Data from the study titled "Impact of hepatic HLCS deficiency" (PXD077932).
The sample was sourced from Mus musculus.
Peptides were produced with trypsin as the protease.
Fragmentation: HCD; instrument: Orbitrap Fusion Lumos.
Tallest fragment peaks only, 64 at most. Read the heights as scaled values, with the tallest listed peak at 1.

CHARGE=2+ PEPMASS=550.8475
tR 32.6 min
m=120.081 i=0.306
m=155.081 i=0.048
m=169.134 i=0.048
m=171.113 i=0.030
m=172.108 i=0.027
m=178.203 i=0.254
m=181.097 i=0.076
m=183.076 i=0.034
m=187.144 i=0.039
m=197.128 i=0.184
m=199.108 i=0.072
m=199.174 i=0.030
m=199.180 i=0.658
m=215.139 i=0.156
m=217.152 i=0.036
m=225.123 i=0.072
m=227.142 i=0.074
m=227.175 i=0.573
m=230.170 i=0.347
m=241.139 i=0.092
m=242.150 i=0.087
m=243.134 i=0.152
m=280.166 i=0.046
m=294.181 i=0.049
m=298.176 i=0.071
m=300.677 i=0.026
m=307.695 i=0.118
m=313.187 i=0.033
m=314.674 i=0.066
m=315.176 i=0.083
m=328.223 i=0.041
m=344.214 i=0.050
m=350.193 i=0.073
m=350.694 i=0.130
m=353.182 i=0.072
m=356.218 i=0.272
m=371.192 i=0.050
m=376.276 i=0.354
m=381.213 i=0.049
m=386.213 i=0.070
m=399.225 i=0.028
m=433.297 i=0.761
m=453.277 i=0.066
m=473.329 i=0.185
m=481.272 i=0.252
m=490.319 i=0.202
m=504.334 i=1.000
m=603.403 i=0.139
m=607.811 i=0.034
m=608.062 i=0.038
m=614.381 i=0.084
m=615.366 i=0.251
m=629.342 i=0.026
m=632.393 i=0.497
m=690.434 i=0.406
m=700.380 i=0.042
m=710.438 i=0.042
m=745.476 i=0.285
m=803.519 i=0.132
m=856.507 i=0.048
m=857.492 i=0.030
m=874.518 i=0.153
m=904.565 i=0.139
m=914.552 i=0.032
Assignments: 376.276 (y1 +K[TMT6plex]); 433.297 (y2 +G); 504.334 (y3 +A); 632.393 (y4 +Q); 745.476 (y5 +L); 874.518 (y6 +E); 227.175 (b2 +LL); 356.218 (b3 +E); 614.381 (y4-H2O); 615.366 (y4-NH3); 856.507 (y6-H2O); 857.492 (y6-NH3); 199.180 (a2); 328.223 (a3); 215.139 (internal LE-CO); 225.123 (internal LE-H2O); 242.150 (internal LQ); 243.134 (internal LE); 313.187 (internal LQA); 353.182 (internal ELQ-H2O); 371.192 (internal ELQ); 230.170 (tag ion)
Likeliest peptide: LLELQAGK[TMT6plex]
Reliability: confident
Modifications: a TMT 6/10/11-plex tag on K8 | Error: +0.0 ppm | Cleavages seen: 6 of 7 | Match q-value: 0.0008 | Protein match: Glucosidase 2 subunit beta (Prkcsh, O08795) | Residues: 159-166 | Taxon: Mus musculus